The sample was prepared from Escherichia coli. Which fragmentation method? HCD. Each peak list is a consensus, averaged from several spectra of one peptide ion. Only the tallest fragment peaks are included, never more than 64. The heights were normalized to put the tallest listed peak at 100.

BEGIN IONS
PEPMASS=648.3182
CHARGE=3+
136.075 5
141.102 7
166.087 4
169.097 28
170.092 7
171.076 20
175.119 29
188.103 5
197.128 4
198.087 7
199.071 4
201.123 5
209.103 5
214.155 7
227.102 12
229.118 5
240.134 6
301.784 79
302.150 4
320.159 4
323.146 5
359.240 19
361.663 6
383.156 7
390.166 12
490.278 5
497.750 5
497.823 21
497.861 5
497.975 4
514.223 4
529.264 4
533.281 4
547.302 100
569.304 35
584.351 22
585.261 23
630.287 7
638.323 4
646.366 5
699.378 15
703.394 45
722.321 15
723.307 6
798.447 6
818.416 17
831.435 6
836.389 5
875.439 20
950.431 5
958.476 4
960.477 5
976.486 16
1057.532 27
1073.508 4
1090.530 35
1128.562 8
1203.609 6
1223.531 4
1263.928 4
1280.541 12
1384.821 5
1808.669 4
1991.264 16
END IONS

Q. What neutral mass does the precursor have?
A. 1941.933 Da, calculated as (m/z − 1.00728) × 3.

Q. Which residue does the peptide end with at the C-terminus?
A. R, arginine.

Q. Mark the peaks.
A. y1 175.119 | a2 188.103 | b2-H2O 198.087 | b2-NH3 199.071 | internal-AH 209.103 | internal-NAH 323.146 | y3 359.240 | b7-H2O++ 361.663 | y4 490.278 | b5-H2O 514.223 | y5 547.302 | b6-H2O 585.261 | y6 646.366 | y7 703.394 | b7-H2O 722.321 | b7-NH3 723.307 | y8 818.416 | b8-NH3 836.389 | y9 875.439 | b9-NH3 950.431 | y10-H2O 958.476 | y10 976.486 | y11-NH3 1073.508 | y11 1090.530 | y12 1203.609 | b12-NH3 1223.531 | b13-NH3 1280.541

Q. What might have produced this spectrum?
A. QSTTNAHINTGDGVGMAIR
How sure: 0.99

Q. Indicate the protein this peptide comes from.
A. Succinate dehydrogenase flavoprotein subunit (sdhA, P0AC41), residues 210 to 228.

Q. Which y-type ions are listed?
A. y1, y3, y4, y5, y6, y7, y8, y9, y10, y11 and y12.

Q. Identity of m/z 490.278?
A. The signal at m/z 490.278 corresponds to y4, namely the last 4 residues (MAIR), charge 1+.